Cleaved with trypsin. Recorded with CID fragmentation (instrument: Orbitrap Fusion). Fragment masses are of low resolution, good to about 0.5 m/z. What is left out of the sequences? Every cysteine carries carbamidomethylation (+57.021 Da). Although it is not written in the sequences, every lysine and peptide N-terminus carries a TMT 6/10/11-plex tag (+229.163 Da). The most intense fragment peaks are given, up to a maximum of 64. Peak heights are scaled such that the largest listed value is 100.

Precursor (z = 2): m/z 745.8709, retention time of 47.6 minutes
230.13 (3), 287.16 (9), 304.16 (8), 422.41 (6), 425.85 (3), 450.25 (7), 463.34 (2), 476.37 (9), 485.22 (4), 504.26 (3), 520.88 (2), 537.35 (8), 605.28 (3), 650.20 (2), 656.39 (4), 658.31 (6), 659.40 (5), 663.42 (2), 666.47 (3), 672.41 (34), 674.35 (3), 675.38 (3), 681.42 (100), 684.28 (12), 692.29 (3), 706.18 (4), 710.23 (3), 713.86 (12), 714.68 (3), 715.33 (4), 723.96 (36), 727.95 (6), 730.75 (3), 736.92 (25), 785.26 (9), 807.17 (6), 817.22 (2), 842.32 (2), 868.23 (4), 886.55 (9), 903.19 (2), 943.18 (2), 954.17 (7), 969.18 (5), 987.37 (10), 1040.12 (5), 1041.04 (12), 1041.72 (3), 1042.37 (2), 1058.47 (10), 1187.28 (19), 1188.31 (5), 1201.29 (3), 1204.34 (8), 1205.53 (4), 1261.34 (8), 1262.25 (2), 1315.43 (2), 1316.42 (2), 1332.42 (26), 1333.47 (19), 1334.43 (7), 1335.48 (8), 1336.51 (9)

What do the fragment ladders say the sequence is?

Precursor record: m/z 745.8709 | charge 2+ | neutral mass 1489.727 Da.

For the y series, read from the C-terminus and start from water plus a proton (19.018):
y2 304.16: +285.14 = possibly E + R, or V + W
y4 504.26: +200.10 = possibly A + E, or L/I + S, or T + V
y5 605.28: +101.02 = T
y6 706.18: +100.90 = T
y7 807.17: +100.99 = T
y ion 1204.34: +397.17 = an unassigned stretch
The gap from the last y ion to the whole peptide (MH+) is 286.39, which corresponds to G with the terminal +229.16

The b ladder begins at 1.007 (a proton) and is read from the N-terminus:
b1 287.16: +286.15 = G with the terminal +229.16
b2 450.25: +163.09 = Y
b3 537.35: +87.10 = S
b4 684.28: +146.93 = F
b5 785.26: +100.98 = T
b6 886.55: +101.29 = T
b7 987.37: +100.82 = T
b8 1058.47: +71.10 = A
Going from the last b ion to the whole peptide (MH+ minus water): 414.25 = possibly G + K(+229.16)

Joining the ladders at b 1058.47 and y 304.16: 129.11 = E

That gives GYSFTTTAE[285.14]; these steps do not settle the rest.

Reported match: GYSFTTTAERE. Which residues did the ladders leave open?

285.14: RE, 285.144 by calculation
Calculated mass 1489.725 Da; observed 1489.727 Da.

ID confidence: 99%
Matched peaks: 287.16 = b1 | 304.16 = y2 | 450.25 = b2 | 504.26 = y4 | 537.35 = b3 | 605.28 = y5 | 656.39 = a4 | 666.47 = b4-H2O | 672.41 = b10^2 | 684.28 = b4 | 706.18 = y6 | 736.92 = prec-H2O^2 | 785.26 = b5 | 807.17 = y7 | 868.23 = b6-H2O | 886.55 = b6 | 987.37 = b7 | 1058.47 = b8 | 1187.28 = b9 or y10-NH3 | 1204.34 = y10 | 1205.53 = y10 M+1